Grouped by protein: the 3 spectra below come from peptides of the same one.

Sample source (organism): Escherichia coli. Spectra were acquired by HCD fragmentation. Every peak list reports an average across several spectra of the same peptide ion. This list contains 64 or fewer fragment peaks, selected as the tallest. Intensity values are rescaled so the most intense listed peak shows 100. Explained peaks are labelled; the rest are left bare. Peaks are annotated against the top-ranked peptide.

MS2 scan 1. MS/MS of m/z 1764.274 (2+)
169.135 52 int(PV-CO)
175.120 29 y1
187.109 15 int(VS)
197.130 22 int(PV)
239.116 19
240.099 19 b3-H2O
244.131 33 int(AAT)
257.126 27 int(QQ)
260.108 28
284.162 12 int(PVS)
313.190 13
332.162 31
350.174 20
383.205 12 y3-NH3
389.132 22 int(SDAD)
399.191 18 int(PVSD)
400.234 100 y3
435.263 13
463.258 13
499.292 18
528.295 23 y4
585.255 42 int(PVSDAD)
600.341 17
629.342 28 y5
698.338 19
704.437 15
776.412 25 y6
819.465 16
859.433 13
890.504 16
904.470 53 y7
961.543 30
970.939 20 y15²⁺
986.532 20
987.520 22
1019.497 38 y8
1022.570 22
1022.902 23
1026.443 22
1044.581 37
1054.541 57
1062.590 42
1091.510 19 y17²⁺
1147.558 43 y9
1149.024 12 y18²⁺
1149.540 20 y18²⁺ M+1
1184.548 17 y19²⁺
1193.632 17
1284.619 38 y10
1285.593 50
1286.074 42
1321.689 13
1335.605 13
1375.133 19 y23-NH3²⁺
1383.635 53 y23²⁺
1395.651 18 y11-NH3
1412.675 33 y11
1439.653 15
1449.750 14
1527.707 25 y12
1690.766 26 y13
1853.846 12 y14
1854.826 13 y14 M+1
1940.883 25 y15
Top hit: DAATM(+15.99)QQPVSDADIQSYYDQHQDQFTQPQR (confidence 99%)

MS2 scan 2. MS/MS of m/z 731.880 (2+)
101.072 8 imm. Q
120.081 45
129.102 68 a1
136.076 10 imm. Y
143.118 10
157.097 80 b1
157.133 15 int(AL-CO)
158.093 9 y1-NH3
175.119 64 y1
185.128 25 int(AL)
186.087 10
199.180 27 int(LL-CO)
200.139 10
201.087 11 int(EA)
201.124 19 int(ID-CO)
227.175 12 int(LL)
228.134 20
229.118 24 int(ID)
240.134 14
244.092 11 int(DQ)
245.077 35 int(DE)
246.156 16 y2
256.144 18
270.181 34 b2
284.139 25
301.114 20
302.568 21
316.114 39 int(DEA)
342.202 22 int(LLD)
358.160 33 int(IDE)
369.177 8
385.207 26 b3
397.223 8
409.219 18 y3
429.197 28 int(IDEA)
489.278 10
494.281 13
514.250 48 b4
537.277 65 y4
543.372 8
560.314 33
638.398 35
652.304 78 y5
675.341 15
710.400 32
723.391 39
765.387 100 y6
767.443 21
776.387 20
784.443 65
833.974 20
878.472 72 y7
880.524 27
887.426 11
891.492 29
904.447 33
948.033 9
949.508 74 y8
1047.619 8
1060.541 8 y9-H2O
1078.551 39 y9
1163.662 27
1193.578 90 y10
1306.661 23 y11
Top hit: (+43.01)-LIDEALLDQYAR (confidence 99%)

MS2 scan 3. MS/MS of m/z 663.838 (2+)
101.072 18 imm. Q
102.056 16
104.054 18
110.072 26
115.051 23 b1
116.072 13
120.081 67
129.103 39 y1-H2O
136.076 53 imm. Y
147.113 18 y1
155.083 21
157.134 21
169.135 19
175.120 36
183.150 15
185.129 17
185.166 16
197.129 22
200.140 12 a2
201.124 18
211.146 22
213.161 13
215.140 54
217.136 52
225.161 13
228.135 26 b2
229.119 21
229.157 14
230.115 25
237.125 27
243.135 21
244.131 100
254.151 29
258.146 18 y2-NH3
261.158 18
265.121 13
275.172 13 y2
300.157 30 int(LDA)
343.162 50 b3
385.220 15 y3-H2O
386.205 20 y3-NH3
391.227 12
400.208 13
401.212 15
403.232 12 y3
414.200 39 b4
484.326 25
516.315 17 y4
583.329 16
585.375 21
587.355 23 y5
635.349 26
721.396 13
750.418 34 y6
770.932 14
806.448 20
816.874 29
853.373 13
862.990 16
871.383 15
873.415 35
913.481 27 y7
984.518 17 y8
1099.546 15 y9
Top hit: (+43.01)-ALDAYYALQQK (confidence 99%)

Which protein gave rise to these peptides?
Periplasmic chaperone PpiD (ppiD, P0ADY1).

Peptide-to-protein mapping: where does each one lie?
LIDEALLDQYAR (95-106), DAATMQQPVSDADIQSYYDQHQDQFTQPQR (239-268), ALDAYYALQQK (380-390).

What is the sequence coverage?
In residues: 53 of 623, or 9%.